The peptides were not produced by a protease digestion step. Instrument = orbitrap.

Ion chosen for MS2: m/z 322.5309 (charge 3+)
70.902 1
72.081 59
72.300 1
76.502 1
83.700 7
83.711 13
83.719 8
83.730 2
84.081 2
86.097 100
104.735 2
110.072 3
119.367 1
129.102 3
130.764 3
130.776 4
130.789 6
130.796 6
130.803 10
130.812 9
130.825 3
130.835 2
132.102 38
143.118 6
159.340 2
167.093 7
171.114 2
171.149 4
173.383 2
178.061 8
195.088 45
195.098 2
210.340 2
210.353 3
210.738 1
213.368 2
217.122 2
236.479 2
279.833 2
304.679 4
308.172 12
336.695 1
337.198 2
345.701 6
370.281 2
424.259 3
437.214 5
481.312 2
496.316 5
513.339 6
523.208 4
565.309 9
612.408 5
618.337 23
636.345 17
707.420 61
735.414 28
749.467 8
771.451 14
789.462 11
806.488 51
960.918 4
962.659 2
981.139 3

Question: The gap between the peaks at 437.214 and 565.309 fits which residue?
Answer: The residue matching the gap of 128.095 is lysine (K), residue mass 128.095.

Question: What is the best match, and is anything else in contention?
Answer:
- GHLEKAVVL	99%

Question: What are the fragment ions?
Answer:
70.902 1 ?
72.081 59 V immonium
72.300 1 ?
76.502 1 ?
83.700 7 ?
83.711 13 ?
83.719 8 ?
83.730 2 ?
84.081 2 K-NH3 immonium
86.097 100 L/I immonium
104.735 2 ?
110.072 3 H immonium
119.367 1 ?
129.102 3 ?
130.764 3 ?
130.776 4 ?
130.789 6 ?
130.796 6 ?
130.803 10 ?
130.812 9 ?
130.825 3 ?
130.835 2 ?
132.102 38 y1
143.118 6 internal-AV-CO
159.340 2 ?
167.093 7 a2
171.114 2 internal-AV
171.149 4 ?
173.383 2 ?
178.061 8 ?
195.088 45 b2
195.098 2 ?
210.340 2 ?
210.353 3 ?
210.738 1 ?
213.368 2 ?
217.122 2 ?
236.479 2 ?
279.833 2 ?
304.679 4 ?
308.172 12 b3
336.695 1 ?
337.198 2 ?
345.701 6 ?
370.281 2 ?
424.259 3 ?
437.214 5 b4
481.312 2 ?
496.316 5 ?
513.339 6 ?
523.208 4 ?
565.309 9 b5
612.408 5 ?
618.337 23 b6-H2O
636.345 17 b6
707.420 61 a7
735.414 28 b7
749.467 8 ?
771.451 14 ?
789.462 11 ?
806.488 51 ?
960.918 4 ?
962.659 2 ?
981.139 3 ?

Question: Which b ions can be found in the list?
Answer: b2, b3, b4, b5, b6 and b7.

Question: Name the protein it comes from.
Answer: Class E basic helix-loop-helix protein 40 (BHLHE40, O14503), residues 89 to 97; it is shared, with other genes numbering 1.

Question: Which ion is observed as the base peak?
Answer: mz=86.097; ion=L/I immonium; description=the immonium ion of leucine or isoleucine